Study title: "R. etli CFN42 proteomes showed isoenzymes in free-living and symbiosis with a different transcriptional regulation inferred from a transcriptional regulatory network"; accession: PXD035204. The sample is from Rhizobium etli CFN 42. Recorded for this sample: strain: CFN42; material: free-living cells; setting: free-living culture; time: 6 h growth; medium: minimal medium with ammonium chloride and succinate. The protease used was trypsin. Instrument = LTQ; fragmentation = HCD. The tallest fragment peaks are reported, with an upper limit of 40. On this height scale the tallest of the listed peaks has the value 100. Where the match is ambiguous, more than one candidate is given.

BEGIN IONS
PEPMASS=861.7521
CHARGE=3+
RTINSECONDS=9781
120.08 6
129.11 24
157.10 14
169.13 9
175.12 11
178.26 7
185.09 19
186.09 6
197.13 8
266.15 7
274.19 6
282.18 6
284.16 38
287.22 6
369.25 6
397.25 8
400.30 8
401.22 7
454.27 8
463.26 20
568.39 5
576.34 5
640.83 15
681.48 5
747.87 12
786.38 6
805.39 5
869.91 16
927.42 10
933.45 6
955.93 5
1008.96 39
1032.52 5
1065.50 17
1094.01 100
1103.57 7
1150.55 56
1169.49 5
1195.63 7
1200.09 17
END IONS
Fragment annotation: F immonium = 120.08, a2 = 157.10, int. PV-CO = 169.13, y1 = 175.12, b2 = 185.09, int. PV = 197.13, b3-H2O = 266.15, b3 = 284.16, a4 = 369.25, b4 = 397.25, b5 = 454.27, y11^2 = 640.83, y13^2 = 747.87, y14^2 = 805.39, y15^2 = 869.91, y16^2 = 927.42, y17^2 = 1008.96, y18^2 = 1065.50, y19^2 = 1094.01, y20^2 = 1150.55, y21^2 = 1200.09
Match: SPVLGIYDEDVDRESAFEMLAAR, 0.99
Modified residues: none | Chemical formula: C112H175N29O39S | Bond coverage: 11 of 22 | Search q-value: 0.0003 | Source protein: ATP-binding protein (RHE_CH01181, Q2KB00) | Observed mass: 2582.234 Da | Order taken from the database: S1-P2, V11-D12, R13-A22
Likely also present: HEYTALAFVPGTQPFDM[Oxidation]FDPER (3+), giving y3 = 401.22, b7 = 786.38, b8 = 933.45, b9 = 1032.52, y9 = 1169.49